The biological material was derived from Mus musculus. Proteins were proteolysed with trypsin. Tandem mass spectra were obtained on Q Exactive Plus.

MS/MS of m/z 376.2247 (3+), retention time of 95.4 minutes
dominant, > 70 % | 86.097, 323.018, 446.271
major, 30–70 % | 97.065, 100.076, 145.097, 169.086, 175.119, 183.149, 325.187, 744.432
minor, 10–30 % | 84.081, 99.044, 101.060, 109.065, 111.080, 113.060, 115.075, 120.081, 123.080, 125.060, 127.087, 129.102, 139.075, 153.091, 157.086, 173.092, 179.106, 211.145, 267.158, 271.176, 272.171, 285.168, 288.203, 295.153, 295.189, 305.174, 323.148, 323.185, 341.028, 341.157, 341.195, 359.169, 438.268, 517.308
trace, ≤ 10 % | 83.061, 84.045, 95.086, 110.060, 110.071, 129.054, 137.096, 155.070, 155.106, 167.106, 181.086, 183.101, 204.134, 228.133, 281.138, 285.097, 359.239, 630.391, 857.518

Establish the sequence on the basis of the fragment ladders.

The precursor ion at m/z 376.2247 carries charge 3+, so its neutral mass is 1125.652 Da.

The y series goes from the C-terminus, and its starting value is water plus a proton (19.018):
y1 175.119: +156.101 = R
y2 288.203: +113.084 = L/I
y3 359.239: +71.036 = A
y4 446.271: +87.032 = S
y5 517.308: +71.037 = A
y6 630.391: +113.083 = L/I
y7 744.432: +114.041 = N
y8 857.518: +113.086 = L/I
From the final y ion to the whole peptide (MH+): 269.14 = unidentified residues

Reading, N- to C-terminus: [gap 269.14]LNLASALR (unresolved stretches are given as masses). Mass does not tell L from I, so L stands for either.

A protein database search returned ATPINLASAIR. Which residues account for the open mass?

ATP accounts for the 269.14 gap (calc. 269.138).
Its calculated mass is 1125.651 Da, and the precursor gives 1125.652.

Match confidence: 0.99
Fragment assignments: 446.27 = y4 | 86.10 = Imm-L/I | 325.19 = int PIN | 145.10 = a2 | 744.43 = y7 | 175.12 = y1 | 173.09 = b2 | 517.31 = y5 | 438.27 = int PINL | 288.20 = y2 | 271.18 = y2-NH3 | 359.24 = y3 | 630.39 = y6 | 857.52 = y8